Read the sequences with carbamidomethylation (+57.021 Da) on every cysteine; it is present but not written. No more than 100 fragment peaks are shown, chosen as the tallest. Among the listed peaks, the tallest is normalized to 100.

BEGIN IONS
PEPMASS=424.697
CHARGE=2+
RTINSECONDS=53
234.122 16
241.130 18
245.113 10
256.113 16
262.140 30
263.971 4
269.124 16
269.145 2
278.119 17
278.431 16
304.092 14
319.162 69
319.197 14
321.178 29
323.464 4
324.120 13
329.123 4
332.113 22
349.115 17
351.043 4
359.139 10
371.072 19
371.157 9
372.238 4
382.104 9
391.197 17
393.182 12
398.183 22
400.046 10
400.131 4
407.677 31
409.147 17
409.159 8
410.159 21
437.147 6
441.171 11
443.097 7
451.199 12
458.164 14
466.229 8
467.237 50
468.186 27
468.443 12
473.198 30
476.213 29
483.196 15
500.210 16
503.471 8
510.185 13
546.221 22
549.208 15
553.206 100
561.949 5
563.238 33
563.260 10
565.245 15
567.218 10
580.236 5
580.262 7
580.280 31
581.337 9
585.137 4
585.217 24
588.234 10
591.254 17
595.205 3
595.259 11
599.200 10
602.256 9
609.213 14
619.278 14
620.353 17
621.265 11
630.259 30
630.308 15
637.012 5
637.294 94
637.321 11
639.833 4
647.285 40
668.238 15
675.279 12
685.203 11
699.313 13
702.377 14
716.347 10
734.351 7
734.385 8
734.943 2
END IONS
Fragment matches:
241.13  a3
245.11  y2-NH3
262.14  y2
269.12  b3
319.16  y3
466.23  y4
580.28  y5
619.28  y6-H2O
637.29  y6
734.35  y7
Matches:
* NPGNFGDK | secure
Calculated monoisotopic mass: 847.3824 Da; Bonds covered: 6 of 7; Observed mass: 847.379 Da

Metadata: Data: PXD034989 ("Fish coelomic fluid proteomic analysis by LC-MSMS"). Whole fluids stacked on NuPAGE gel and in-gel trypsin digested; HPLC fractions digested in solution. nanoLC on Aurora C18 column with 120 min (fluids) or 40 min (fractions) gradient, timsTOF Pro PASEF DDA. Proteins were subjected to digestion with trypsin. Spectra were acquired on timsTOF Pro.